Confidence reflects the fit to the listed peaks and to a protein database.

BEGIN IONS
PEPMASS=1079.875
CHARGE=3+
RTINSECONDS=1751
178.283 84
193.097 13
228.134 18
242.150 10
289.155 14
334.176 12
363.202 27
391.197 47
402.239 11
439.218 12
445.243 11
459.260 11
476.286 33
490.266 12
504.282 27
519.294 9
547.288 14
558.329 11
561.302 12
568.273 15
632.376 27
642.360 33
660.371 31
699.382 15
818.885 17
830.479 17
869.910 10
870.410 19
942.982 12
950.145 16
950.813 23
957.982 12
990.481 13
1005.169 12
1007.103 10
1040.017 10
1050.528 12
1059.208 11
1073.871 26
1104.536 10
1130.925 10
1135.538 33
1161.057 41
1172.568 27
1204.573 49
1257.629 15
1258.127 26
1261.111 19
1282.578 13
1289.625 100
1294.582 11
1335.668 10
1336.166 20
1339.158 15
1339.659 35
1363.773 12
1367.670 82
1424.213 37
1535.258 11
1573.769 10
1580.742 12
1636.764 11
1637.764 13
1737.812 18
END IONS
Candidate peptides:
1. GIGYLGVGISGGEVGALTGPSIM[Oxidation]PGGDRDVYEK (probable)
Modifications: oxidation on M23; Formula: C141H225N37O48S; Share of listed intensity explained: 69%; Precursor neutral mass: 3236.603 Da; Order not shown by the fragments: G1-G3, G11-L17, G19-I22, P24-V30, Y31-K33
Fragment matches:
b3 228.134
int(GAL) 242.150
int(IGY) 334.176
a4 363.202
b4 391.197
y3 439.218
a5 476.286
b5 504.282
b6 561.302
y10++ 568.273
a7 632.376
b7-H2O 642.360
b7 660.371
b8-H2O 699.382
y15++ 818.885
b9 830.479
precursor-H2O+++ 1073.871
y10 1135.538
y23++ 1161.057
y24-CH4SO++ 1172.568
y24++ 1204.573
y26-CH4SO++ 1257.629
y26-CH4SO++ 13C 1258.127
y25++ 1261.111
y11 1282.578
y26++ 1289.625
y28-CH4SO++ 1335.668
y28-CH4SO++ 13C 1336.166
y27++ 1339.158
y27++ 13C 1339.659
y28++ 1367.670
y29++ 1424.213
y15 1636.764
y15 13C 1637.764
y16 1737.812

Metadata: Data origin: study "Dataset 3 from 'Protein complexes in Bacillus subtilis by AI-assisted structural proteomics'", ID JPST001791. Sample origin: Bacillus subtilis subsp. subtilis str. 168. In-cell crosslinking mass spectrometry with the cleavable crosslinker DSSO was used to map protein-protein interactions in Bacillus subtilis. For this dataset the soluble proteome of crosslinked cells was separated by protein size exclusion chromatography into pools, each digested, with crosslinked peptides enriched and fractionated by cation exchange and peptide size exclusion chromatography before LC-MS; results were used to validate AlphaFold-Multimer models. Recorded for this sample: strain: 168; material: cells, soluble proteome; treatment: in-cell crosslinking with DSSO; extract: crosslinked peptides enriched by cation exchange and size exclusion chromatography. Digestion of the proteins employed trypsin. The measurements were made on Orbitrap Fusion Lumos.